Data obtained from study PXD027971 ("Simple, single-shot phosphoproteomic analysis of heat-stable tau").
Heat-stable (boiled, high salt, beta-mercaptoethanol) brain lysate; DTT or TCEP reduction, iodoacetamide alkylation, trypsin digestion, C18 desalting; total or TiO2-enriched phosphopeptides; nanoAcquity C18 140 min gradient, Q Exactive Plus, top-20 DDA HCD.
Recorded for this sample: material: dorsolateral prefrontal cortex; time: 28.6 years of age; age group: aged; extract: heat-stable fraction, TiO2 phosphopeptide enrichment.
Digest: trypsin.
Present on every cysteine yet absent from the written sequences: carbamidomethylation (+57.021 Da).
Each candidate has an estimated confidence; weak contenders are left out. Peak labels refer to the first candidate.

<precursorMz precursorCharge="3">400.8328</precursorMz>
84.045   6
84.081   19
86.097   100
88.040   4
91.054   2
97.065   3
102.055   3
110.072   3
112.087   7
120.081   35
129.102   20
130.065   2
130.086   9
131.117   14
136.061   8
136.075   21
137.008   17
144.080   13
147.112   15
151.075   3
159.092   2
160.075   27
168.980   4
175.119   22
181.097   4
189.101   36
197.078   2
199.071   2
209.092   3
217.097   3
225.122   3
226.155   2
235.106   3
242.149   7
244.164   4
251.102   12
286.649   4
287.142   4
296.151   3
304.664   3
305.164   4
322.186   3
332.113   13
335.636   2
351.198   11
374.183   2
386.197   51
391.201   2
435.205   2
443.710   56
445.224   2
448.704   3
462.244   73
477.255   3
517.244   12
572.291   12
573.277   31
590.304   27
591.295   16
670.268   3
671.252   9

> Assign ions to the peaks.
y6++ = 443.710 | y5++ = 386.197 | Imm-F = 120.081 | y1 = 175.119 | Imm-Y = 136.075 | y4-NH3 = 591.295 | y7++ = 517.244 | Imm-R-NH3 = 112.087 | Imm-D = 88.040 | y3-NH3 = 477.255 | b2-H3PO4 = 217.097 | y4-NH3++ = 296.151 | y4++ = 304.664

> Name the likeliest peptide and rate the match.
S(ph)FDYNYRR
Estimated confidence: 0.99